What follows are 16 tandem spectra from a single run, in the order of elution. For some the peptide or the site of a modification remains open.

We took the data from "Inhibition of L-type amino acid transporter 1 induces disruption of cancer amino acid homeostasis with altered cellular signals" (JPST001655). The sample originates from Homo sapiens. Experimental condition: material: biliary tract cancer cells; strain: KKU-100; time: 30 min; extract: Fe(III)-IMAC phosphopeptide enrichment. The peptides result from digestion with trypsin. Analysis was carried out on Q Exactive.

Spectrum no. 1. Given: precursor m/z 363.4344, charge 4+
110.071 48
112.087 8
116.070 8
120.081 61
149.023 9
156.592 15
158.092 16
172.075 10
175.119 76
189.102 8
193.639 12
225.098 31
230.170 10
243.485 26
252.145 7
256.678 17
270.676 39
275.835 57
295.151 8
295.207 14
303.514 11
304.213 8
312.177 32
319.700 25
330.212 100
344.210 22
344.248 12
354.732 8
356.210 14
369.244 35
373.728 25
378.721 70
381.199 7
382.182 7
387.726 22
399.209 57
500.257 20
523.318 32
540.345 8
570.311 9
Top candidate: (+229.16)-RPGFS(+79.97)PTSHR
Estimated probability: 99%
Error: +0.3 ppm; Intensity explained: 58%
Assignments:
175.119 → y1
312.177 → y2
156.592 → y2^2
399.209 → y3
500.257 → y4
193.639 → b1^2
540.345 → b3
270.676 → b3^2
344.210 → b4^2
158.092 → y1-17
295.151 → y2-17
381.199 → y3-18
382.182 → y3-17
523.318 → b3-17
378.721 → b5-98^2
225.098 → int. SH
110.071 → imm H
112.087 → imm R-17
120.081 → imm F
230.170 → tag ion

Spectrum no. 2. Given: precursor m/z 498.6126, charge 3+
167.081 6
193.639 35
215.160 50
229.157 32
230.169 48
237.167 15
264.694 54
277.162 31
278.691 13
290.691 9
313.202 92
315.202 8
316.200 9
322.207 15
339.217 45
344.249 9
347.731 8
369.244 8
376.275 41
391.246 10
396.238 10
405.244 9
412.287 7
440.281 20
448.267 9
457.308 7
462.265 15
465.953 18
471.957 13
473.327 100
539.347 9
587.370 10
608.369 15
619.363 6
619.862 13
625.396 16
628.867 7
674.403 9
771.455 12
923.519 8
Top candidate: (+229.16)-RAVS(+79.97)PSNPK(+229.16)
Estimated probability: 99%
Error: -0.6 ppm; Intensity explained: 60%
Assignments:
376.275 → y1
473.327 → y2
237.167 → y2^2
587.370 → y3
674.403 → y4
771.455 → y5
193.639 → b1^2
457.308 → b2
229.157 → b2^2
278.691 → b3^2
440.281 → b2-17
539.347 → b3-17
625.396 → b4-98
313.202 → b4-98^2
405.244 → b6-98^2
923.519 → b7-98
462.265 → b7-98^2
465.953 → precursor-98^3
230.169 → tag ion

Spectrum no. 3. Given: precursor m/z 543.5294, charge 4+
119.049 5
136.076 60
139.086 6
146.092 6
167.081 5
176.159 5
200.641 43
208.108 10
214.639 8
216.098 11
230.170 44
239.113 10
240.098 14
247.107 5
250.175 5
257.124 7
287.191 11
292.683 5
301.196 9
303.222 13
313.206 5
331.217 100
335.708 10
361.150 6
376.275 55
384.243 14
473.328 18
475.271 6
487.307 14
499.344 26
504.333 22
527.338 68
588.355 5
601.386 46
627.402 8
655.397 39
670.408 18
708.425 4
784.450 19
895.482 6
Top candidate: (+229.16)-TPVQYSQQQNS(+79.97)PQK(+229.16)
Estimated probability: 99%
Error: +2.7 ppm; Intensity explained: 74%
Assignments:
376.275 → y1
504.333 → y2
601.386 → y3
301.196 → y3^2
331.217 → b1
527.338 → b3
655.397 → b4
487.307 → y2-17
292.683 → y3-17^2
670.408 → y4-98
335.708 → y4-98^2
784.450 → y5-98
303.222 → a1
499.344 → a3
627.402 → a4
216.098 → int. SQ
257.124 → int. QQ
136.076 → imm Y
230.170 → tag ion

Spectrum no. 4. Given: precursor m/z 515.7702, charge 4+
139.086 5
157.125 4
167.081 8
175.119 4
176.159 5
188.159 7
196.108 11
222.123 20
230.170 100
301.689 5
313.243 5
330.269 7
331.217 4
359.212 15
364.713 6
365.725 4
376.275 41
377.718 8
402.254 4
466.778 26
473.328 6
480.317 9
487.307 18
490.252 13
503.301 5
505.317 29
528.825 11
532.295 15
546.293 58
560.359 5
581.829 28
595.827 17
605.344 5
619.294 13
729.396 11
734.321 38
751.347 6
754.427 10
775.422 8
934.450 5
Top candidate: (+229.16)-EMEDK(+229.16)VTS(+79.97)PEK(+229.16)
Estimated probability: 85%
Other possibilities: (+229.16)-EMEDK(+229.16)VT(+79.97)SPEK(+229.16) 15%
The fragments leave the site open.
Error: -0.0 ppm; Intensity explained: 59%
Assignments (best match):
376.275 → y1
505.317 → y2
301.689 → y3^2
359.212 → b1
490.252 → b2
619.294 → b3
734.321 → b4
546.293 → b5^2
595.827 → b6^2
487.307 → y2-18
331.217 → a1
230.170 → tag ion

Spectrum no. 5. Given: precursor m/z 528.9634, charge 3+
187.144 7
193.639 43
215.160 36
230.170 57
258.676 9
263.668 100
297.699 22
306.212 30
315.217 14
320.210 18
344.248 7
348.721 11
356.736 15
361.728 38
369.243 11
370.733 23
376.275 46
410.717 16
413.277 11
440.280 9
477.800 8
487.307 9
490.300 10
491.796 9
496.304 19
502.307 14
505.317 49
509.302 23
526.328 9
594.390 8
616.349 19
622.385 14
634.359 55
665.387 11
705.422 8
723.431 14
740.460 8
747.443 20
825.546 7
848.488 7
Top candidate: (+229.16)-RAS(+79.97)LTLEEK(+229.16)
Estimated probability: 99%
Error: -0.4 ppm; Intensity explained: 61%
Assignments:
376.275 → y1
505.317 → y2
634.359 → y3
747.443 → y4
848.488 → y5
193.639 → b1^2
487.307 → y2-18
616.349 → y3-18
440.280 → b2-17
526.328 → b3-98
263.668 → b3-98^2
320.210 → b4-98^2
740.460 → b5-98
370.733 → b5-98^2
410.717 → b5-18^2
491.796 → b7-98^2
496.304 → precursor-98^3
230.170 → tag ion

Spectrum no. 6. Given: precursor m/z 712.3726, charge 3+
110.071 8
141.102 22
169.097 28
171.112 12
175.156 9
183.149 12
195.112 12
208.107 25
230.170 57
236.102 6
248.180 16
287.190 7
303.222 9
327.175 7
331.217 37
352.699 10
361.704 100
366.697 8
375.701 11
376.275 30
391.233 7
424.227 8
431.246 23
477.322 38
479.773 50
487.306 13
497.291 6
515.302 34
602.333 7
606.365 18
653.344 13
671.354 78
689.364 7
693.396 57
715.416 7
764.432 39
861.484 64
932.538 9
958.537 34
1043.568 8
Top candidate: (+229.16)-TPSSS(+79.97)PPITPPASETK(+229.16)
Estimated probability: 60%
Other possibilities: (+229.16)-TPSSSPPIT(+79.97)PPASETK(+229.16) 35%
The fragments leave the site open.
Assignments (best match):
376.275 → y1
477.322 → y2
606.365 → y3
693.396 → y4
764.432 → y5
861.484 → y6
431.246 → y6^2
958.537 → y7
479.773 → y7^2
331.217 → b1
515.302 → b3
602.333 → b4
497.291 → b3-18
671.354 → b5-98
303.222 → a1
487.306 → a3
141.102 → int. PA-28
169.097 → int. PA
195.112 → int. PP
230.170 → tag ion

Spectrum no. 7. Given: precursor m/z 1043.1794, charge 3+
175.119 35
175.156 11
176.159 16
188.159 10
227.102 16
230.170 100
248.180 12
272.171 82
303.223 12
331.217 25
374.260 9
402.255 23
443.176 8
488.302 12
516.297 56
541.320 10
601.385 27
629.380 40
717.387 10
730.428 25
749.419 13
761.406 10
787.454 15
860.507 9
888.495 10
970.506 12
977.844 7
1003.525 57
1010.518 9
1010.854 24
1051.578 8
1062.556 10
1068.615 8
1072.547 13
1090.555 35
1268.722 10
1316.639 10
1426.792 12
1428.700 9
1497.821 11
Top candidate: (+229.16)-TANLTGTDSPETDASASLQQNK(+229.16)S(+79.97)PR
Estimated probability: 98%
Error: -2.3 ppm; Intensity explained: 88%
Assignments:
175.119 → y1
272.171 → y2
331.217 → b1
402.255 → b2
516.297 → b3
629.380 → b4
730.428 → b5
787.454 → b6
888.495 → b7
1003.525 → b8
1090.555 → b9
1316.639 → b11
1068.615 → y7-98
1268.722 → y9-98
1426.792 → y11-98
1497.821 → y12-98
749.419 → y12-98^2
970.506 → y16-98^2
1072.547 → b9-18
303.223 → a1
374.260 → a2
488.302 → a3
601.385 → a4
860.507 → a7
1062.556 → a9
1010.518 → precursor-98^3
227.102 → int. PE
443.176 → int. PETD
230.170 → tag ion
1010.854 → precursor-98^3 isotope

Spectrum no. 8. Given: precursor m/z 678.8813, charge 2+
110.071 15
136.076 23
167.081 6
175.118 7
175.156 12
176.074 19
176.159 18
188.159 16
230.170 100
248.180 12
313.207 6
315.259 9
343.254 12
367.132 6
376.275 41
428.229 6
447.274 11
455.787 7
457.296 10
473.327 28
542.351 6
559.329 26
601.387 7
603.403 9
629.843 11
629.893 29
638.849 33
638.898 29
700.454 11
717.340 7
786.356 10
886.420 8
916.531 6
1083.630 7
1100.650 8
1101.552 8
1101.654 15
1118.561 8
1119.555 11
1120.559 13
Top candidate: (+229.16)-LTDVGS(+79.97)VK(+229.16)
Estimated probability: 98%
Error: +1.0 ppm; Intensity explained: 39%
Assignments:
376.275 → y1
343.254 → b1
559.329 → b3
601.387 → y4-98
700.454 → y5-98
916.531 → y7-98
315.259 → a1
629.893 → precursor-98^2
230.170 → tag ion

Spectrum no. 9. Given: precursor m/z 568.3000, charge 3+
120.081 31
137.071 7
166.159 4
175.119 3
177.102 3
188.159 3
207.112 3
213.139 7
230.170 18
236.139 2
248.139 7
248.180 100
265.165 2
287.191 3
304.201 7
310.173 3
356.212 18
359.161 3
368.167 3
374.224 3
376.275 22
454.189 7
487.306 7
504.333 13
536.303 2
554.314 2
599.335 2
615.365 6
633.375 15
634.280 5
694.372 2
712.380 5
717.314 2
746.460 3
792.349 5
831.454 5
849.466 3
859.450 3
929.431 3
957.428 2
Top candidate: (+229.16)-GS(+79.97)PTTGFIEQK(+229.16)
Estimated probability: 95%
Error: +2.2 ppm; Intensity explained: 49%
Assignments:
376.275 → y1
504.333 → y2
633.375 → y3
746.460 → y4
287.191 → b1
454.189 → b2
957.428 → b7
487.306 → y2-17
615.365 → y3-18
356.212 → b2-98
554.314 → b4-98
634.280 → b4-18
712.380 → b6-98
792.349 → b6-18
859.450 → b7-98
929.431 → a7
120.081 → imm F
230.170 → tag ion

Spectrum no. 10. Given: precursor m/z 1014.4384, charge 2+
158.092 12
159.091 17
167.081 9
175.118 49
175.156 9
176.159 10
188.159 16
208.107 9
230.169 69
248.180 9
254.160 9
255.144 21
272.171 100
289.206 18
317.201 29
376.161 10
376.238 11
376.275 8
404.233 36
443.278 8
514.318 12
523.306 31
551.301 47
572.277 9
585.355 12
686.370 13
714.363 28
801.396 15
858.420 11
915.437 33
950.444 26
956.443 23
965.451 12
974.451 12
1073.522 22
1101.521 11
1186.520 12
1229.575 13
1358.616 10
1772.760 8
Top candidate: (+229.16)-SSFYSGGWQEGSSS(+79.97)PR
Estimated probability: 85%
Other possibilities: (+229.16)-SSFYSGGWQEGS(+79.97)SSPR 10%; (+229.16)-SSFYSGGWQEGSS(+79.97)SPR 5%
The fragments leave the site open.
Error: -0.1 ppm; Intensity explained: 76%
Assignments (best match):
175.118 → y1
272.171 → y2
317.201 → b1
404.233 → b2
551.301 → b3
714.363 → b4
801.396 → b5
858.420 → b6
915.437 → b7
1101.521 → b8
1229.575 → b9
1358.616 → b10
158.092 → y1-17
254.160 → y2-18
255.144 → y2-17
572.277 → y6-98
289.206 → a1
376.238 → a2
523.306 → a3
686.370 → a4
1073.522 → a8
965.451 → precursor-98^2
159.091 → imm W
230.169 → tag ion

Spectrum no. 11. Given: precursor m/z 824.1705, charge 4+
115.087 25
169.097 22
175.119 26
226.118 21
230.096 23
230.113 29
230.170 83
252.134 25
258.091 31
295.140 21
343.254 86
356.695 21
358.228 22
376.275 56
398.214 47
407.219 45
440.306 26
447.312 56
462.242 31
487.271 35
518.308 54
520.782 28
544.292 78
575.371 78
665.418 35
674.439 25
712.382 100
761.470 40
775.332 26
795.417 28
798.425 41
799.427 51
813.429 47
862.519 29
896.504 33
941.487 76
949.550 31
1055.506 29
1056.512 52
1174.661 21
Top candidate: (+229.16)-QEGPATQVDS(+79.97)AVGTLPATSPQSTSVQAK(+229.16)
Estimated probability: 40%
Other possibilities: (+229.16)-QEGPATQVDSAVGTLPATS(+79.97)PQSTSVQAK(+229.16) 40%; (+229.16)-QEGPATQVDSAVGT(+79.97)LPATSPQSTSVQAK(+229.16) 10%; (+229.16)-QEGPATQVDSAVGTLPAT(+79.97)SPQSTSVQAK(+229.16) 5%
The fragments leave the site open.
Assignments (best match):
376.275 → y1
447.312 → y2
575.371 → y3
674.439 → y4
761.470 → y5
862.519 → y6
949.550 → y7
1174.661 → y9
358.228 → b1
487.271 → b2
544.292 → b3
712.382 → b5
813.429 → b6
941.487 → b7
795.417 → b6-18
169.097 → int. PA
226.118 → int. PQ
230.113 → int. TQ
230.170 → tag ion

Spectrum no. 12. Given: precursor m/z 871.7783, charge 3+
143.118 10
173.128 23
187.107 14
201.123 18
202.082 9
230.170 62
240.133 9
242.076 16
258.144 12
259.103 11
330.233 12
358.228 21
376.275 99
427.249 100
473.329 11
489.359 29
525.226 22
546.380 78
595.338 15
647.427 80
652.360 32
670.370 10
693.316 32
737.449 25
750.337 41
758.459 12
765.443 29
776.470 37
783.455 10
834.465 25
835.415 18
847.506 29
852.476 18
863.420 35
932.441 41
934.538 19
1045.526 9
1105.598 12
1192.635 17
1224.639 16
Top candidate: (+229.16)-QS(+79.97)PAGISLGSDVSGNSAETGLK(+229.16)
Estimated probability: 99%
Error: +1.2 ppm; Intensity explained: 89%
Assignments:
376.275 → y1
489.359 → y2
546.380 → y3
647.427 → y4
776.470 → y5
847.506 → y6
934.538 → y7
1105.598 → y9
1192.635 → y10
358.228 → b1
525.226 → b2
693.316 → b4
750.337 → b5
863.420 → b6
758.459 → y5-18
427.249 → b2-98
595.338 → b4-98
652.360 → b5-98
765.443 → b6-98
852.476 → b7-98
932.441 → b7-18
1045.526 → b8-18
1224.639 → b11-98
330.233 → a1
173.128 → int. IS-28
187.107 → int. VS
201.123 → int. IS
202.082 → int. NS
240.133 → int. GIS-18
258.144 → int. GIS
259.103 → int. SGN
230.170 → tag ion

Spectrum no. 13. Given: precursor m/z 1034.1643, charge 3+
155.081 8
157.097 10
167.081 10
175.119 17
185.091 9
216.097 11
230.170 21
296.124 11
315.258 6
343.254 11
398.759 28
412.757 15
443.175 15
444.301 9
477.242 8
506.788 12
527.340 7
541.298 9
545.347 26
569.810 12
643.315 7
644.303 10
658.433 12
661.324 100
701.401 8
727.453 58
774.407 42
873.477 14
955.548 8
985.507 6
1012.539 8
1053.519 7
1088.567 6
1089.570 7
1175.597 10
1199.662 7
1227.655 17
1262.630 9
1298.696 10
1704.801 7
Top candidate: (+229.16)-ITTLS(+79.97)PMGSGAAPSEESSSQVLPSSSQR
Estimated probability: 99%
Error: +2.5 ppm; Intensity explained: 80%
Assignments:
175.119 → y1
477.242 → y4
661.324 → y6
774.407 → y7
873.477 → y8
1088.567 → y10
1175.597 → y11
1262.630 → y12
1704.801 → y16
343.254 → b1
444.301 → b2
545.347 → b3
658.433 → b4
1053.519 → b7
643.315 → y6-18
644.303 → y6-17
527.340 → b3-18
727.453 → b5-98
955.548 → b7-98
1227.655 → b11-98
1298.696 → b12-98
315.258 → a1
157.097 → int. PS-28
167.081 → int. PS-18
185.091 → int. PS
216.097 → int. SQ
443.175 → int. PSEE
230.170 → tag ion
1089.570 → y10 isotope

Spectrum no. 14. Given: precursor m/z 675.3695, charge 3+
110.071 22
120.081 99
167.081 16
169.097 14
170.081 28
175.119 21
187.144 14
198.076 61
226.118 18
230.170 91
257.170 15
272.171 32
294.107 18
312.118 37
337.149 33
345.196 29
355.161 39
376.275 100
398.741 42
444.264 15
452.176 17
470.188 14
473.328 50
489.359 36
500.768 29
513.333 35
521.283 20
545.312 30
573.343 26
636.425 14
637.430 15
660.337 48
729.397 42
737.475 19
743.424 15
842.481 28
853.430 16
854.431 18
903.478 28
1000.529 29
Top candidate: (+229.16)-VSPTEIVLES(+79.97)FHK(+229.16)
Estimated probability: 80%
Other possibilities: (+229.16)-VS(+79.97)PTEIVLESFHK(+229.16) 5%
The fragments leave the site open.
Assignments (best match):
376.275 → y1
257.170 → y2^2
513.333 → b3
743.424 → b5
110.071 → imm H
120.081 → imm F
230.170 → tag ion

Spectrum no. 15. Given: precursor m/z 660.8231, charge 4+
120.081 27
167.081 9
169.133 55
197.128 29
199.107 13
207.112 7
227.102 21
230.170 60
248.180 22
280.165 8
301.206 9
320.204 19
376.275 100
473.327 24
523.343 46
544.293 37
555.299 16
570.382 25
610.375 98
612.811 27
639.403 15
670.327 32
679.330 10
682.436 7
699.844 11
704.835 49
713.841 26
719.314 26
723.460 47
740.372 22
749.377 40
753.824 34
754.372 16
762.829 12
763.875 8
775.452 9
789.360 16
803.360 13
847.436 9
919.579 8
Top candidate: (+229.16)-AQDT(+79.97)ISRGS(+79.97)DDSVPVISFK(+229.16)
Estimated probability: 20%
Other possibilities: (+229.16)-AQDTIS(+79.97)RGS(+79.97)DDSVPVISFK(+229.16) 20%; (+229.16)-AQDT(+79.97)IS(+79.97)RGSDDSVPVISFK(+229.16) 15%; (+229.16)-AQDT(+79.97)ISRGSDDS(+79.97)VPVISFK(+229.16) 15%
The fragments leave the site open.
Assignments (best match):
376.275 → y1
523.343 → y2
610.375 → y3
723.460 → y4
919.579 → y6
301.206 → b1
544.293 → b3
719.314 → b11-98^2
762.829 → b12-98^2
120.081 → imm F
230.170 → tag ion

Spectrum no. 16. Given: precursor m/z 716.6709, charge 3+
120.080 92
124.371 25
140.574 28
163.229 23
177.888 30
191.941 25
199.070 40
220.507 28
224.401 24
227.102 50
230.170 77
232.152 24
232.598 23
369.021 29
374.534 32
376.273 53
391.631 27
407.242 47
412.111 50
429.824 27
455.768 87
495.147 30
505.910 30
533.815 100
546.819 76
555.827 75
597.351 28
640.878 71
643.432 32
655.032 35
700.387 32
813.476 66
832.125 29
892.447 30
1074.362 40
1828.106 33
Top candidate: (+229.16)-RNEALPVTLGFQT(+79.97)PES(+79.97)
Estimated probability: 90%
Error: +0.2 ppm; Intensity explained: 49%
Assignments:
412.111 → y3
700.387 → b4
813.476 → b5
407.242 → b5^2
455.768 → b6^2
555.827 → b8^2
640.878 → b10^2
495.147 → y4-98
546.819 → b8-18^2
227.102 → int. PE
120.080 → imm F
230.170 → tag ion